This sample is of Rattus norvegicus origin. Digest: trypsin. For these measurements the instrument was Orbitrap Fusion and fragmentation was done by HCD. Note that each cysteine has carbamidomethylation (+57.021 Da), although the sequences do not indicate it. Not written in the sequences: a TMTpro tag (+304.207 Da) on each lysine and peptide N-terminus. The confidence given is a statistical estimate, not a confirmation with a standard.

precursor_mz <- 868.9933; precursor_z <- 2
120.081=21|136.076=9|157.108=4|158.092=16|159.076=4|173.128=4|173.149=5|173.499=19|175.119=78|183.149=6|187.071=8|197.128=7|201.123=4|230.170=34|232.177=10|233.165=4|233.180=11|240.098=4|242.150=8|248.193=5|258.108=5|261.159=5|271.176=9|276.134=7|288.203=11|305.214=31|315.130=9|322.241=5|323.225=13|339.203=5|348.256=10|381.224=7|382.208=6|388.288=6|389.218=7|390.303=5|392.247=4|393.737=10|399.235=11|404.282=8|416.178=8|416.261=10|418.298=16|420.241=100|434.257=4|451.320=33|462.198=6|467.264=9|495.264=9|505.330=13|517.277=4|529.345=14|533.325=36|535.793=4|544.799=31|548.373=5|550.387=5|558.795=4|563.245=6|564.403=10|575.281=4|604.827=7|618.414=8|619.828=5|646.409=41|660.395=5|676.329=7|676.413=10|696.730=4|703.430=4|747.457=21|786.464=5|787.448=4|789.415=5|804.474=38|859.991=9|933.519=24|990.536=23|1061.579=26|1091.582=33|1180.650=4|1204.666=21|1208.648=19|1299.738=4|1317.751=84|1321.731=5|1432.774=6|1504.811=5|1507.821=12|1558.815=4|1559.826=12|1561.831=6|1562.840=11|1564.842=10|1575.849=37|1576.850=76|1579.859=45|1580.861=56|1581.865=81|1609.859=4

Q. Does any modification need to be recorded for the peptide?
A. The answer is no.

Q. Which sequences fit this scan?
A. DLLTGEQFIQLR, 99%

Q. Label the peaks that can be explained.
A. 120.081 (Imm-F); 157.108 (y1-H2O); 158.092 (y1-NH3); 159.076 (int(TG)); 175.119 (y1); 187.071 (int(GE)); 233.165 (int(FI-CO)); 240.098 (int(EQ-H2O)); 242.150 (int(IQ)); 258.108 (int(EQ)); 261.159 (int(FI)); 271.176 (y2-NH3); 276.134 (int(QF)); 288.203 (y2); 305.214 (tag ion); 315.130 (int(GEQ)); 389.218 (int(QFI)); 392.247 (a1); 399.235 (y3-NH3); 416.178 (int(TGEQ)); 416.261 (y3); 420.241 (b1); 462.198 (int(GEQF)); 467.264 (y7^2); 505.330 (a2); 517.277 (int(QFIQ)); 529.345 (y4); 533.325 (b2); 618.414 (a3); 646.409 (b3); 676.413 (y5); 747.457 (b4); 786.464 (b5-H2O); 787.448 (y6-NH3); 804.474 (b5); 859.991 (p-H2O^2); 933.519 (b6); 990.536 (y8); 1061.579 (b7); 1091.582 (y9); 1180.650 (a8); 1204.666 (y10); 1208.648 (b8); 1299.738 (y11-H2O); 1317.751 (y11); 1321.731 (b9); 1432.774 (b10-NH3)